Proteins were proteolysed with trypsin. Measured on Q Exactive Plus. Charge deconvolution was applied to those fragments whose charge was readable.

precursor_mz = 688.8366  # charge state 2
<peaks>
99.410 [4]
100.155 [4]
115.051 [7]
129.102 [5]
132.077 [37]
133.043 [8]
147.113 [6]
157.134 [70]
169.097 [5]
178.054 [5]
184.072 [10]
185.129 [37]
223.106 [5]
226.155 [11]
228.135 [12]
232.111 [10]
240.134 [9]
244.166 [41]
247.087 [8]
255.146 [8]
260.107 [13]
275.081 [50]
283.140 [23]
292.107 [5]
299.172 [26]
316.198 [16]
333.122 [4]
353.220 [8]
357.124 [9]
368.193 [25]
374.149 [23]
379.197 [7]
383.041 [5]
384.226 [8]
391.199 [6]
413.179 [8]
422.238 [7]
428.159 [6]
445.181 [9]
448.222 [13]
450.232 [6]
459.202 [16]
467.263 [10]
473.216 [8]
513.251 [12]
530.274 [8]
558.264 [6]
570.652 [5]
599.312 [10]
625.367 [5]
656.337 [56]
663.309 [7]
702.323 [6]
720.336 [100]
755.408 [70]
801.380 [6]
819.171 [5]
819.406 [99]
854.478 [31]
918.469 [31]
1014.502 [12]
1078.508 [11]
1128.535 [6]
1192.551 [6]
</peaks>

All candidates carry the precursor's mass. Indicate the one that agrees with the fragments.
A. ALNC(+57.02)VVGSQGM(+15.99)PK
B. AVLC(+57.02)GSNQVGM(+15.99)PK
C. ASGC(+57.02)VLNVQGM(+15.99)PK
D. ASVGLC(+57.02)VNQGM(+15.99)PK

A. The matched b and y ions number 15 for A, 5 for B, 6 for C and 5 for D.

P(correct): 0.99
Interpreted peaks: 147.113 [y1], 244.166 [y2], 391.199 [y3], 448.222 [y4], 663.309 [y6], 720.336 [y7], 819.406 [y8], 918.469 [y9], 1078.508 [y10], 1192.551 [y11], 185.129 [b2], 299.172 [b3], 459.202 [b4], 558.264 [b5], 801.380 [b8], 129.102 [y1-H2O], 226.155 [y2-H2O], 384.226 [y4-CH4SO], 599.312 [y6-CH4SO], 656.337 [y7-CH4SO], 702.323 [y7-H2O], 755.408 [y8-CH4SO], 854.478 [y9-CH4SO], 1014.502 [y10-CH4SO], 157.134 [a2], 530.274 [a5], 228.135 [internal LN], 232.111 [internal C(+57.02)V-CO], 247.087 [internal NC(+57.02)-CO], 260.107 [internal C(+57.02)V], 275.081 [internal NC(+57.02)], 333.122 [internal QGM(+15.99)], 374.149 [internal NC(+57.02)V], 473.216 [internal NC(+57.02)VV], 133.043 [imm(C(cam))]